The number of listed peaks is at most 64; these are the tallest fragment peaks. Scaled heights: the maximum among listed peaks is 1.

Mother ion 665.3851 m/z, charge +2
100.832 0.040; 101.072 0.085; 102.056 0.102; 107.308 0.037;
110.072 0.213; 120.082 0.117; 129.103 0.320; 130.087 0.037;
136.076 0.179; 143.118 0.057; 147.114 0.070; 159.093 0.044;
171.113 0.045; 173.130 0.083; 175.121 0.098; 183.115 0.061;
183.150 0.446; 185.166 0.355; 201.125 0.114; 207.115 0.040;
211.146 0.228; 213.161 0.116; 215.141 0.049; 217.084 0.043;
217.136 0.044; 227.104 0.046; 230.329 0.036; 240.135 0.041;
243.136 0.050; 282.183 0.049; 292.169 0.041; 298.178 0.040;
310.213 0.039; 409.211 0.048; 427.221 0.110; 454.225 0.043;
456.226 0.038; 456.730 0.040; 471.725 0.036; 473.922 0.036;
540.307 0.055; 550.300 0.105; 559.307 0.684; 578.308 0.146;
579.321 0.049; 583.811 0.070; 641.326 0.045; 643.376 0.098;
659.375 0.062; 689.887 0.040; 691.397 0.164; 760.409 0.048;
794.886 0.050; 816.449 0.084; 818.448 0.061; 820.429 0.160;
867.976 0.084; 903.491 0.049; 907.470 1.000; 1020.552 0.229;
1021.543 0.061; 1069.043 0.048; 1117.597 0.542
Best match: IVPLSEINAAFR
Estimated probability: 0.99
Molecular formula: C61H100N16O17 | Monoisotopic mass: 1328.7452 Da | Bonds covered: 7 of 11 | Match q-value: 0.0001 | From protein: Alcohol dehydrogenase GroES-like domain protein (DEACI_1568, A0A8S0Y2J9) | Taxon: Acididesulfobacillus acetoxydans | Measured neutral mass: 1328.756 Da | Order not fixed by the main ion series: I1-V2, N8-F11
Fragment matches: 175.12 y1, 578.31 y5, 691.40 y6, 820.43 y7, 907.47 y8, 1020.55 y9, 1117.60 y10, 559.31 y10++, 213.16 b2, 310.21 b3, 550.30 y10-H2O++, 185.17 a2, 173.13 internal-LS-CO, 183.12 internal-LS-H2O, 183.15 internal-PL-CO, 201.13 internal-LS, 211.15 internal-PL, 215.14 internal-EI-CO, 217.08 internal-SE, 243.14 internal-EI, 298.18 internal-PLS, 427.22 internal-PLSE, 540.31 internal-PLSEI, 102.06 imm. E, 120.08 imm. F

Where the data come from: Organism: Acididesulfobacillus acetoxydans. Recorded for this sample: strain: DSM 29876; material: cells; medium: anoxic basal medium with glycerol and yeast extract; time: mid-exponential phase; treatment: nitrate as electron acceptor (20 mM nitrate). enzyme=trypsin. These are HCD spectra acquired on Orbitrap Exploris 480.